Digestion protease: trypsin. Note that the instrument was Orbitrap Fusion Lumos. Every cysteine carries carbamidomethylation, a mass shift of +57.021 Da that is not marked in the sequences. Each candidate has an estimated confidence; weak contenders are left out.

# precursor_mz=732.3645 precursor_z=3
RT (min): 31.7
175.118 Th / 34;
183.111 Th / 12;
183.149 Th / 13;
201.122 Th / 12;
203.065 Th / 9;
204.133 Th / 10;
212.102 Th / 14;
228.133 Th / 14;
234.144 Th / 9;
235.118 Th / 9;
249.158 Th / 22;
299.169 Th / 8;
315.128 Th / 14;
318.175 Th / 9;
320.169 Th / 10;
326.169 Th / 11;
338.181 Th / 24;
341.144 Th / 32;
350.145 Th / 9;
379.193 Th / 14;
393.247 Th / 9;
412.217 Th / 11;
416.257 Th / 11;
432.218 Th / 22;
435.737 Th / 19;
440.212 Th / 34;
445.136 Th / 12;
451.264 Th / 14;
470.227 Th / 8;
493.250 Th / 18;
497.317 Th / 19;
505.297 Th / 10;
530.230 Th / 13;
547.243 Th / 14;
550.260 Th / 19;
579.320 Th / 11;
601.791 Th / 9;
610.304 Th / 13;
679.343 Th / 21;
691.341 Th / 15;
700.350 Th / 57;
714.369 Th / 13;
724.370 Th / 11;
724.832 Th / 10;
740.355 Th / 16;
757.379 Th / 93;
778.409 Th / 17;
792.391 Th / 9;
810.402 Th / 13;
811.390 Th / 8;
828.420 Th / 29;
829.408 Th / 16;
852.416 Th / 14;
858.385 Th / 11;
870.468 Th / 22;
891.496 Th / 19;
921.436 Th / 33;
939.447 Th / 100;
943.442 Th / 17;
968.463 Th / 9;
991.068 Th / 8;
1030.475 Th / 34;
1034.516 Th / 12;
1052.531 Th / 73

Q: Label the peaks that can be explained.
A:
y2 +GK	204.133
y3 +N	318.175
y4 +N	432.218
y5 +D	547.243
y7 +PL	757.379
y7^2	379.193
y8 +A	828.420
y9 +D	943.442
y10 +S	1030.475
b2 +SI	201.122
b3 +H	338.181
b4 +I	451.264
b5 +Q	579.320
b8 +SGS	810.402
b9 +E	939.447
b9^2	470.227
b10 +I	1052.531
y7-17	740.355
y8-17	811.390
b2-18	183.111
b3-18	320.169
b8-18	792.391
b9-18	921.436
b10-18	1034.516
int SD	203.065
int PLD	326.169
int PLDN	440.212

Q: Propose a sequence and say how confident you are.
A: SIHIQSGSEIISDAPLDNNGK, high, 99%

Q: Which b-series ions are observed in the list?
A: b2, b3, b4, b5, b8, b9 and b10.

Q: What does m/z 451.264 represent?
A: The identity of the m/z 451.264 peak is b4: the first 4 residues (SIHI), charge 1+.

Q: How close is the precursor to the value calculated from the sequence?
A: The calculated value is m/z 732.3695, and the resulting error is -6.8 ppm.